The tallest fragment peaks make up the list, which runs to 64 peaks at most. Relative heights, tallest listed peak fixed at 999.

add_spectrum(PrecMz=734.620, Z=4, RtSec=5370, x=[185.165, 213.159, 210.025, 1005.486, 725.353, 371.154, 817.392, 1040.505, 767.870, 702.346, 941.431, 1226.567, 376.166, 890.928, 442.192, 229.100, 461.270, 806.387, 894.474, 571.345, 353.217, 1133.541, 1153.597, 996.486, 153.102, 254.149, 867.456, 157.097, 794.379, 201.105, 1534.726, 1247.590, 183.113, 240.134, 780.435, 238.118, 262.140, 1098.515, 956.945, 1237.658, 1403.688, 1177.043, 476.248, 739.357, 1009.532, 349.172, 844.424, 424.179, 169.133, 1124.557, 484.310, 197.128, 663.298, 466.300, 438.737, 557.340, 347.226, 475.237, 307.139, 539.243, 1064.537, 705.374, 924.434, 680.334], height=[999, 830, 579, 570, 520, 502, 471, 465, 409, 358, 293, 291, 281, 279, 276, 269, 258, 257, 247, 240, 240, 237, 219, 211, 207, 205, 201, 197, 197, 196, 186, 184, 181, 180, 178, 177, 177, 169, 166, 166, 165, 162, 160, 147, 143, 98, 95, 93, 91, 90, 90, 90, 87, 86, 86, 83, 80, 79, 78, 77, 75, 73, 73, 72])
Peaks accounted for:
347.23 → y(3) +SLK
461.27 → y(4) +N
739.36 → y(6) +YD
867.46 → y(7) +K
996.49 → y(8) +E
1133.54 → y(9) +H
1247.59 → y(10) +N
1403.69 → y(12) +GV
702.35 → y(12)++
1534.73 → y(13) +M
767.87 → y(13)++
817.39 → y(14)++ +V
890.93 → y(15)++ +F
371.15 → int. PSAD
442.19 → int. PSADA
539.24 → int. PSADAP
Leading candidate: VVISAPSADAPM[Oxidation]FVMGVNHEKYDNSLK
Estimated probability: 0.85
Other candidates: n/a
Modifications: oxidation on M12
Explained intensity: 28%
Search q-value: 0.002
Observed mass: 2934.451 Da
Order not fixed by the main ion series: V1-M12, G16-V17, Y22-D23, S25-K27

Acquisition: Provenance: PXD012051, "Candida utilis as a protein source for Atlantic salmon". Organism: Salmo salar. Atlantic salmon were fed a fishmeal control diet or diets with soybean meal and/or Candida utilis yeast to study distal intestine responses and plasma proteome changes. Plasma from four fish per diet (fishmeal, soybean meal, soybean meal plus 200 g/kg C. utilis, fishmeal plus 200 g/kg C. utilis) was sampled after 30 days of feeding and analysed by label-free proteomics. Experimental condition: material: blood plasma. Cleavage enzyme: trypsin. Data acquired on Q Exactive.